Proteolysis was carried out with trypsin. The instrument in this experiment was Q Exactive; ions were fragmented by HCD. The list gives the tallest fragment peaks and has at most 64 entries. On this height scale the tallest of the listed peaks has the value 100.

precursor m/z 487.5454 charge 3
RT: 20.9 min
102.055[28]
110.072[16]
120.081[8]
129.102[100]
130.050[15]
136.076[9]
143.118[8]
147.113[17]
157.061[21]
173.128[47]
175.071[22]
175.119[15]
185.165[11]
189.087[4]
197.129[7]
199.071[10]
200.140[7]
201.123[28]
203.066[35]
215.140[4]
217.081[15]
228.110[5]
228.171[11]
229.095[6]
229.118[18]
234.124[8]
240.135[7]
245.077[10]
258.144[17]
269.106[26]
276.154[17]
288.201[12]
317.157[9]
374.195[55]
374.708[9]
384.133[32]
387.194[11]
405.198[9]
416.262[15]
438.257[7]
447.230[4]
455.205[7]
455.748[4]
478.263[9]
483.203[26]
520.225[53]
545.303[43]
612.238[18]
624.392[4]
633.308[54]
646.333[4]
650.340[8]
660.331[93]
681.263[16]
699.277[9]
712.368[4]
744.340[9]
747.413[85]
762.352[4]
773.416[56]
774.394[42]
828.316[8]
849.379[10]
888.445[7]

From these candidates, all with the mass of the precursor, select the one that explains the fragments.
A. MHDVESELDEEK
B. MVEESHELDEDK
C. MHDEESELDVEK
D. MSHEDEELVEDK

Select A (MHDVESELDEEK). Ion types: b and y; matched: 14 for A, 1 for B, 4 for C and 1 for D.

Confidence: 0.99
Ion assignments:
- y1, 147.113
- y2, 276.154
- y3, 405.198
- y4, 520.225
- y5, 633.308
- y5^2, 317.157
- y6, 762.352
- y7, 849.379
- b2, 269.106
- b3, 384.133
- b4, 483.203
- b5, 612.238
- b6, 699.277
- b7, 828.316
- y1-H2O, 129.102
- y2-H2O, 258.144
- y6-H2O, 744.340
- b6-H2O, 681.263
- a4, 455.205
- imm(E), 102.055
- imm(H), 110.072
Probably mixed in: SDLDEQLR, charge 2, m/z 488.24; its peaks: y1 175.119, b2 203.066, y2 288.201, y3 416.262, y4 545.303, y5 660.331, y6 773.416, y7 888.445